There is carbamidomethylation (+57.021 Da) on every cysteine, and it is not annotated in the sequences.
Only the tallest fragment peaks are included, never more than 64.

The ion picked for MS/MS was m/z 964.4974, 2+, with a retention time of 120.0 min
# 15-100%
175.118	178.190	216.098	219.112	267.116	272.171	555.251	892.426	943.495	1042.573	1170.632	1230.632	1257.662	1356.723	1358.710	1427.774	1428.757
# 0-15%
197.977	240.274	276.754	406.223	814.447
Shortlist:
- GVNTEAVSQVEAAVMAVPR: confident
Elemental formula: C81H138N24O28S | Error: -1.6 ppm | Intensity explained: 66% | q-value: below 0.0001 | Organism: Homo sapiens | Stretches of unproven order: G1-E5, A12-V17
Marked peaks: 1257.662 -> y12 | 943.495 -> y9 | 1356.723 -> y13 | 1042.573 -> y10 | 1427.774 -> y14 | 272.171 -> y2 | 1170.632 -> y11 | 555.251 -> b6-NH3 | 216.098 -> internal NT | 175.118 -> y1 | 814.447 -> y8

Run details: The sample under study is from Homo sapiens. Sample conditions: material: retinal pigment epithelium, organelle-enriched fraction; clinical group: no AMD (Minnesota Grading System stage 1). The proteins had been digested by trypsin. Instrument: Orbitrap Fusion Lumos.